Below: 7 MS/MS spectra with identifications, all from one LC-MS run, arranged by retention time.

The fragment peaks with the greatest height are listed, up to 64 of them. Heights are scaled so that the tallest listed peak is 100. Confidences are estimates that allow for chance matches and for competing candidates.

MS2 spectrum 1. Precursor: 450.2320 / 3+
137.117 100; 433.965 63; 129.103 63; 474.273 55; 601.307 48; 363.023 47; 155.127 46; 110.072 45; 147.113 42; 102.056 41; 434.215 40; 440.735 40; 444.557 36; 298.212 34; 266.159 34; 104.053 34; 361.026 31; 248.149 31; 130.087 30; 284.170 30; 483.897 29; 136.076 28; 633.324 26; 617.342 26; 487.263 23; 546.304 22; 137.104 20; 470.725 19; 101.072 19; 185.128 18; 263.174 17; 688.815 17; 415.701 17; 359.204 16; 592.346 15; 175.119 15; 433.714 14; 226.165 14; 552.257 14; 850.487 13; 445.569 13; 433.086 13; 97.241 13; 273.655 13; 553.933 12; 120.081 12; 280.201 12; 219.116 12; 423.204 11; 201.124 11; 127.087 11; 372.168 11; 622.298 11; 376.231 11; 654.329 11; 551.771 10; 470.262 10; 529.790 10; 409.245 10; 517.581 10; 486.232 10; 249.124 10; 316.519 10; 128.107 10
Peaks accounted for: y1 +K at 147.113 | y3 +YV at 409.245 | y4 +H at 546.304 | y4(2+) at 273.655 | y5 +A at 617.342 | b3 +RTT at 359.204 | b4 +Q at 487.263 | b5 +N at 601.307 | b8(2+) +MAH at 470.725 | b9(2+) +Y at 552.257 | y1-18 at 129.103 | y1-17 at 130.087 | y7-17(2+) at 423.204 | prec-17(3+) at 444.557 | internal-AHY at 372.168 | Q immonium at 101.072 | M immonium at 104.053 | H immonium at 110.072 | Y immonium at 136.076
ID: RTTQNMAHYVK
Est. probability: 99%
Intensity explained: 33%

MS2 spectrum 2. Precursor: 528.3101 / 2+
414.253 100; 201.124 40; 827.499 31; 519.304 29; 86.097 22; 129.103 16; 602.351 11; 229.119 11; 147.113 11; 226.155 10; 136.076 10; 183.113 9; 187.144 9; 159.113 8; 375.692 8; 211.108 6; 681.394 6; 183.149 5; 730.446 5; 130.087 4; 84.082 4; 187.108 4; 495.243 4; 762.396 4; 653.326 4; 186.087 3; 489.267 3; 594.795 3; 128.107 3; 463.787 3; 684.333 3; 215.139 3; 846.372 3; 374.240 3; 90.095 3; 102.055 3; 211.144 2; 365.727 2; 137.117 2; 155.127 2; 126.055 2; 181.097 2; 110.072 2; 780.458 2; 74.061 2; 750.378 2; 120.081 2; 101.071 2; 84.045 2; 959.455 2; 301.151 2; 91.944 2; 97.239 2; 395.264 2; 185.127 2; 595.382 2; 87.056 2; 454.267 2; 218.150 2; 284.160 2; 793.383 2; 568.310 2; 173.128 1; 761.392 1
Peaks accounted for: y1 +K at 147.113 | y3 +NI at 374.240 | y4 +D at 489.267 | y5 +L at 602.351 | y6 +K at 730.446 | y6(2+) at 365.727 | y7 +P at 827.499 | y7(2+) at 414.253 | y8(2+) +V at 463.787 | b2 +EV at 229.119 | b4 +PK at 454.267 | y1-18 at 129.103 | y1-17 at 130.087 | b2-18 at 211.108 | a1 at 102.055 | a2 at 201.124 | prec-18(2+) at 519.304 | internal-PK at 226.155 | internal-PKLDN at 568.310 | internal-PKLDNI at 681.394 | E-18 immonium at 84.045 | K-17 immonium at 84.082 | L/I immonium at 86.097 | N immonium at 87.056
ID: EVPKLDNIK
Est. probability: 99%
Intensity explained: 72%

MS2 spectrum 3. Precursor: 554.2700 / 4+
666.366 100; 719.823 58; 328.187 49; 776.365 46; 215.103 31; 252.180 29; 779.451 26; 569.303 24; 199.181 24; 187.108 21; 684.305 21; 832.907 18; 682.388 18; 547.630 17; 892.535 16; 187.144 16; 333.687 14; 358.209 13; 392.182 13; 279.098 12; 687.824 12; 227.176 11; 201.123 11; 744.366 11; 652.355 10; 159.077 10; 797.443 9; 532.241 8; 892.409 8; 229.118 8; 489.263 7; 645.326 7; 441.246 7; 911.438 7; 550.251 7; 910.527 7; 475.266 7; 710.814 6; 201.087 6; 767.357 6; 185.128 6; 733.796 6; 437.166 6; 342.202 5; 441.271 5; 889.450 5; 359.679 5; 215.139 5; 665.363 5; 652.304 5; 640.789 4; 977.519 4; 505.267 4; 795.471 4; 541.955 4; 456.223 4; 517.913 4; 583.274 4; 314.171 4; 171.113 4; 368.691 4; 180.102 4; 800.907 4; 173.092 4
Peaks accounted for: y4 at 358.209 | y10(2+) at 583.274 | y11(2+) +D at 640.789 | y12(2+) +S at 684.305 | y13(2+) +A at 719.823 | y14(2+) +I at 776.365 | y14(3+) at 517.913 | y15(2+) +I at 832.907 | y16(2+) +I at 889.450 | b2 +GT at 159.077 | b4 +YD at 437.166 | b5 +I at 550.251 | y2-17 at 187.108 | y7-18 at 744.366 | y12-64(2+) at 652.304 | y13-64(2+) at 687.824 | y13-18(2+) at 710.814 | y14-18(2+) at 767.357 | y15-64(2+) at 800.907 | b5-18 at 532.241 | b6-18 at 645.326 | internal-DII at 342.202 | internal-YDI at 392.182 | internal-YDII at 505.267
ID: GTYDIIIASDEHHM(+15.99)EKPGGK
Est. probability: 90%
Intensity explained: 36%

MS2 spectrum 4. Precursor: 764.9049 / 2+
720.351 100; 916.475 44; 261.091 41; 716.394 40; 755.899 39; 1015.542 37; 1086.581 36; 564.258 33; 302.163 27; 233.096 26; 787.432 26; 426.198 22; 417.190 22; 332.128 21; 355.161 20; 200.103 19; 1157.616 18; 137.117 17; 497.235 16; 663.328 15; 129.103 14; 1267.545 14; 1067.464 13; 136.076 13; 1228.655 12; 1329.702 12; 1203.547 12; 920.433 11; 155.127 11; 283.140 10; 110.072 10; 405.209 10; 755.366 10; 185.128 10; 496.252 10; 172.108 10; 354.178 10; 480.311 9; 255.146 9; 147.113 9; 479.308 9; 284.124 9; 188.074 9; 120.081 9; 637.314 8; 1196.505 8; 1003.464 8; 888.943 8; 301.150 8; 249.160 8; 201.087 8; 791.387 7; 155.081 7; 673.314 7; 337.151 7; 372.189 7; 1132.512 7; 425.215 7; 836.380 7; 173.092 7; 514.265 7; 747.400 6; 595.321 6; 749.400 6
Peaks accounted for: y1 +K at 147.113 | y4 +GSN at 405.209 | y7 +PTL at 716.394 | y8 +A at 787.432 | y9 +E at 916.475 | y10 +V at 1015.542 | y11 +A at 1086.581 | y12 +A at 1157.616 | y13 +A at 1228.655 | y14 +T at 1329.702 | b2 +QA at 200.103 | b3 +T at 301.150 | b4 +A at 372.189 | b6 +AA at 514.265 | y1-18 at 129.103 | b3-18 at 283.140 | b3-17 at 284.124 | b4-18 at 354.178 | b4-17 at 355.161 | b5-18 at 425.215 | b5-17 at 426.198 | b6-18 at 496.252 | b6-17 at 497.235 | b7-18 at 595.321 | a2 at 172.108 | prec-18(2+) at 755.899 | internal-AT-18 at 155.081 | internal-AT at 173.092 | internal-EA at 201.087
ID: QATAAAVEAPTLGSNK
Est. probability: 99%
Intensity explained: 47%

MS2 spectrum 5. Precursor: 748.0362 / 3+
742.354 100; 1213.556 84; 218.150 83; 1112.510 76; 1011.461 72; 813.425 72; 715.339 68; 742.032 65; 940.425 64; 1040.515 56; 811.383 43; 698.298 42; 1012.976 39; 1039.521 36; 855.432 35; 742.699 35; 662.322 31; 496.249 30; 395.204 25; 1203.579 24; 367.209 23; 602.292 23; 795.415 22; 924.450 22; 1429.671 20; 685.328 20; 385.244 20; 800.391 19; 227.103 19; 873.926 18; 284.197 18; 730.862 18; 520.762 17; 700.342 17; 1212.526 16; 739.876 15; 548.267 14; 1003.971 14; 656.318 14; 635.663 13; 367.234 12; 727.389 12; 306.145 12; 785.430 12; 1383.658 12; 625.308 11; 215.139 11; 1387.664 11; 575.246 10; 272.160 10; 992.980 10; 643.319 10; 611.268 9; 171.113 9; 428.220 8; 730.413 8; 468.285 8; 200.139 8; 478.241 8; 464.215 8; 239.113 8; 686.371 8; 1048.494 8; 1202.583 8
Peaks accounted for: y2 +AK at 218.150 | y5 +NTD at 548.267 | y6 +H at 685.328 | y7 +G at 742.354 | y8 +L at 855.432 | y8(2+) at 428.220 | y10 +GQ at 1040.515 | y10(2+) at 520.762 | y11 +Y at 1203.579 | y11(2+) at 602.292 | y13 +PE at 1429.671 | y13(2+) at 715.339 | y15(2+) +GL at 800.391 | y16(2+) +F at 873.926 | y17(2+) +T at 924.450 | y18(2+) +H at 992.980 | y18(3+) at 662.322 | b4 at 395.204 | b5 +T at 496.249 | b6 +F at 643.319 | b7 +G at 700.342 | b8 +L at 813.425 | b10 +PE at 1039.521 | b11 +Y at 1202.583 | b13 +GQ at 1387.664 | b19(2+) at 1012.976 | b20(2+) +A at 1048.494 | y2-18 at 200.139 | b5-18 at 478.241 | b6-18 at 625.308 | b8-18 at 795.415 | b19-18(2+) at 1003.971 | a4 at 367.209 | a8 at 785.430 | prec-18(3+) at 742.032 | internal-PE at 227.103 | internal-HT at 239.113 | internal-TFG at 306.145 | internal-PEYGQ at 575.246
ID: GSLHTFGLPEYGQLGHNTDAK
Est. probability: 99%
Intensity explained: 62%
Likely co-fragmented peptide: LGITTAEISDGYEK, charge 2, m/z 748.88; its peaks: b2 at 171.113 | b3 at 284.197 | b4 at 385.244 | y5 at 611.268 | b7 at 686.371 | y6 at 698.298 | y7 at 811.383 | y8 at 940.425 | y9 at 1011.461 | y10 at 1112.510 | y11 at 1213.556 | y13 at 1383.658

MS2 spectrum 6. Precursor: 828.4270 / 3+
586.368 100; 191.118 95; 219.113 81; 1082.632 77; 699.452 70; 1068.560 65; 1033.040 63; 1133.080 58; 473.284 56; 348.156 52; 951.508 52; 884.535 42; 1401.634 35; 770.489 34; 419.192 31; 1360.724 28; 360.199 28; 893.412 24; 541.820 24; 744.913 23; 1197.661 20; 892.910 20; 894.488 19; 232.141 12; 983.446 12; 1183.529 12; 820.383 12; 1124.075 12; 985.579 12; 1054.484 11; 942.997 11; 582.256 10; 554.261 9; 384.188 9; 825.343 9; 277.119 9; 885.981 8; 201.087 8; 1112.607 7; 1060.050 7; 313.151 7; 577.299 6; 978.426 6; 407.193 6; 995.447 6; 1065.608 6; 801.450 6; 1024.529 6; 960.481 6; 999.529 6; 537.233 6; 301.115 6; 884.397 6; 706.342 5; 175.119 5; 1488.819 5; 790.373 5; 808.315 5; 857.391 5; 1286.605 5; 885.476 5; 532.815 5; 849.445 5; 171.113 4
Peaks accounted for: y1 +R at 175.119 | y2 +G at 232.141 | y3 +Q at 360.199 | y4 +L at 473.284 | y5 +L at 586.368 | y6 +I at 699.452 | y7 +A at 770.489 | y8 +N at 884.535 | y9 +T at 985.579 | y10 +P at 1082.632 | y10(2+) at 541.820 | y11 +D at 1197.661 | y12 +Y at 1360.724 | y13 +K at 1488.819 | y13(2+) at 744.913 | y14(2+) +L at 801.450 | y16(2+) +EG at 894.488 | y17(2+) +N at 951.508 | y18(2+) +Y at 1033.040 | y19(2+) +A at 1068.560 | y20(2+) +E at 1133.080 | b2 +AF at 219.113 | b3 +E at 348.156 | b4 +A at 419.192 | b5 +Y at 582.256 | b7 +NE at 825.343 | b9 +GL at 995.447 | b11 +KY at 1286.605 | b12 +D at 1401.634 | b15(2+) +PTN at 857.391 | b16(2+) +A at 892.910 | y10-17 at 1065.608 | y10-18(2+) at 532.815 | y16-18(2+) at 885.476 | y16-17(2+) at 885.981 | y17-17(2+) at 942.997 | y18-17(2+) at 1024.529 | y19-17(2+) at 1060.050 | y20-18(2+) at 1124.075 | b7-17 at 808.315 | b9-17 at 978.426 | b16-17(2+) at 884.397 | a2 at 191.118 | a5 at 554.261 | internal-GL at 171.113 | internal-EA at 201.087 | internal-FE at 277.119 | internal-NEG at 301.115 | internal-PTN at 313.151 | internal-PTNA at 384.188 | internal-KYD at 407.193 | b16(2+) isotope at 893.412
ID: AFEAYNEGLKYDPTNAILLQGR
Est. probability: 99%
Intensity explained: 93%

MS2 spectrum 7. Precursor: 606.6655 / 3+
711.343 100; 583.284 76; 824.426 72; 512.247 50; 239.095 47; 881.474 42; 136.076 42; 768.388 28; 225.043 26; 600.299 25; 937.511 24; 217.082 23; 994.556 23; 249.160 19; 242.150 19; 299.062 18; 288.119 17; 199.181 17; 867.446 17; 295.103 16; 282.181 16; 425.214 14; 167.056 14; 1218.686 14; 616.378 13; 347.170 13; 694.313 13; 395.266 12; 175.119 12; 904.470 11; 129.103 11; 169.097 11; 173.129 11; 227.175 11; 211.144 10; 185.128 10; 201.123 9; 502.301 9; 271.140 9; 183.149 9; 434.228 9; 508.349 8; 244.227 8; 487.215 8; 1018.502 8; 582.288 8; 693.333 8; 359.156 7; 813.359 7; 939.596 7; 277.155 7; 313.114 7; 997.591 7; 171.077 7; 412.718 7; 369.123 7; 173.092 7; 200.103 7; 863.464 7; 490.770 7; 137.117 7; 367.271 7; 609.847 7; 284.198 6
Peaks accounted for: y1 +R at 175.119 | y3 +SY at 425.214 | y4 +S at 512.247 | y5 +A at 583.284 | y6 +Q at 711.343 | y7 +I at 824.426 | y7(2+) at 412.718 | y8 +I at 937.511 | y11 +PAL at 1218.686 | y11(2+) at 609.847 | b2 +TD at 217.082 | b3 +A at 288.119 | b4 +A at 359.156 | b5 +Q at 487.215 | b6 +L at 600.299 | b8 +PA at 768.388 | b9 +L at 881.474 | b10 +I at 994.556 | y6-18 at 693.333 | y6-17 at 694.313 | y6-18(2+) at 347.170 | b6-18 at 582.288 | b9-18 at 863.464 | internal-PA at 169.097 | internal-LP-28 at 183.149 | internal-AL at 185.128 | internal-LI-28 at 199.181 | internal-AQ at 200.103 | internal-LP at 211.144 | internal-LI at 227.175 | internal-QL at 242.150 | internal-AAQ at 271.140 | internal-LPA at 282.181 | internal-LPAL at 395.266 | internal-PALII at 508.349 | Y immonium at 136.076
ID: TDAAQLPALIIQASSYR
Est. probability: 99%
Intensity explained: 70%

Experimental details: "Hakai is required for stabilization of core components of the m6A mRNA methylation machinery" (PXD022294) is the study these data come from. Organism: Drosophila melanogaster. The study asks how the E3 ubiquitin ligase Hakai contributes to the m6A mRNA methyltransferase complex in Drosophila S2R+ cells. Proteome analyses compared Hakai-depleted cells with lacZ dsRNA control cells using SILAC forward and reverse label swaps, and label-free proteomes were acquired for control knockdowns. The sample: strain: S2R+; material: cells; silac mix: Hakai knockdown (heavy) vs lacZ control knockdown (light), forward. Proteins were cut into peptides with trypsin. Instrument and fragmentation method: Q Exactive Plus, HCD.